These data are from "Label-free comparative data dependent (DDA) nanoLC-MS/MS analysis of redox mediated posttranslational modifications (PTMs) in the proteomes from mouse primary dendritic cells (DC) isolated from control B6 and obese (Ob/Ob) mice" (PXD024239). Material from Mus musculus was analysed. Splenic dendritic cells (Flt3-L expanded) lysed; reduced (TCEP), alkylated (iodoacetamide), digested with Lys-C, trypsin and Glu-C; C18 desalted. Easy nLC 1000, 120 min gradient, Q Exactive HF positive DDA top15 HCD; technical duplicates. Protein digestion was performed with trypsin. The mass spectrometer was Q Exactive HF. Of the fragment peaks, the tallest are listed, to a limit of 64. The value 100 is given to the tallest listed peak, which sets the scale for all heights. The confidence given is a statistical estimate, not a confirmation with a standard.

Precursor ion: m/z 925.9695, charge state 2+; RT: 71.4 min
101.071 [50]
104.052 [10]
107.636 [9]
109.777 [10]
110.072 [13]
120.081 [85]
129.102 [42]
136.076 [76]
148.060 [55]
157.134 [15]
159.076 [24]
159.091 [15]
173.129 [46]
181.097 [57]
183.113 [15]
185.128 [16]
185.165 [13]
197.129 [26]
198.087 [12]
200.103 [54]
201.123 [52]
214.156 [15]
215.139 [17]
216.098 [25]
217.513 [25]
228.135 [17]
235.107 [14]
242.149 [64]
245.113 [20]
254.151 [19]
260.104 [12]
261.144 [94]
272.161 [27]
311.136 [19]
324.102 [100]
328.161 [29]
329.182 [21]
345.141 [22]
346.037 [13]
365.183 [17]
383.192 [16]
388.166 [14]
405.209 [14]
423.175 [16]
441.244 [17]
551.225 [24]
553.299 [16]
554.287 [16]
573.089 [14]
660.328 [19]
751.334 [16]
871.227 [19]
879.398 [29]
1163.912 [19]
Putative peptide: YC(cam)VQLSQIQAQISALE - 90%
Modifications: carbamidomethylation on C2
Calculated monoisotopic mass: 1849.9244 Da
Matched intensity: 39%
Bonds covered: 7 of 15
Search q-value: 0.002
Source protein: Keratin, type I cytoskeletal 10 (KRT10, P13645)
Location: 400-415
Species: Homo sapiens
Neutral mass: 1849.924 Da
Termini: one end was not made by the enzyme
Peak assignments: 324.10 = b2, 261.14 = y2, 136.08 = imm(Y), 148.06 = y1, 101.07 = imm(Q), 328.16 = QAQ internal, 879.40 = b7, 272.16 = ISA internal, 551.23 = b4, 329.18 = QLS internal, 254.15 = ISA-H2O internal, 441.24 = QIQA internal, 751.33 = b6, 423.18 = b3, 388.17 = C(cam)VQ internal